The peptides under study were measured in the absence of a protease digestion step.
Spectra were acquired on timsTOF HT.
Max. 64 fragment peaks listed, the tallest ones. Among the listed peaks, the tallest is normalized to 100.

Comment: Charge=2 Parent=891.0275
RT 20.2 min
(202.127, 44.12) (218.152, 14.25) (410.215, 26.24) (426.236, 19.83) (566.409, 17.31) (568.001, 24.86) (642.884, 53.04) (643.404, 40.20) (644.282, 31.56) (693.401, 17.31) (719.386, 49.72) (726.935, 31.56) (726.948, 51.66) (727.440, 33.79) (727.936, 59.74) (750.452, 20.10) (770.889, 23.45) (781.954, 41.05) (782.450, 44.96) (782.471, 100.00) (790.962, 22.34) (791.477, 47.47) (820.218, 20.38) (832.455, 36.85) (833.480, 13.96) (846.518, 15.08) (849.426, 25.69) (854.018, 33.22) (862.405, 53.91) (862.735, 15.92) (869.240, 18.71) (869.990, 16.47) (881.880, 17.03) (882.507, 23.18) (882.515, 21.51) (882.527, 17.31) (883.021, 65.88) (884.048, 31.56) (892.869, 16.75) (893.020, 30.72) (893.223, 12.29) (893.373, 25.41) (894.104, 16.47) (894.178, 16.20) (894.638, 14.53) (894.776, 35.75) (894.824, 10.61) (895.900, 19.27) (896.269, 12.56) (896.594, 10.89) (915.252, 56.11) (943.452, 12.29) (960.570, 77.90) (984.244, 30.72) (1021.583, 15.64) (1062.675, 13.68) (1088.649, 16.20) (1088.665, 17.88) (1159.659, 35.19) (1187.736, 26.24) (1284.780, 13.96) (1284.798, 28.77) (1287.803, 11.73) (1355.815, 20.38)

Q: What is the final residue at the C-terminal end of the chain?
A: Glycine, i.e. G.

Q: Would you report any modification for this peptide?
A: No, none.

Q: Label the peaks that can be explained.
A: {"b4": 426.236, "internal PVKKI": 566.409, "y11(2+)": 642.884, "b7": 693.401, "y6": 719.386, "y13(2+)": 726.935, "y13(2+) isotope": 727.440, "y14-NH3(2+)": 782.450, "y14(2+)": 790.962, "y7": 832.455, "parent-NH3(2+)": 882.515, "y8": 960.570, "b10": 1062.675, "y9": 1088.665, "y10": 1187.736, "y11": 1284.780, "y12": 1355.815}

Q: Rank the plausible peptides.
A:
- SLQPAPVKKIPNRYLG (very strong, 99%)

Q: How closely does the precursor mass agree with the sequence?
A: m/z (calc) = 891.0252; error = +2.5 ppm.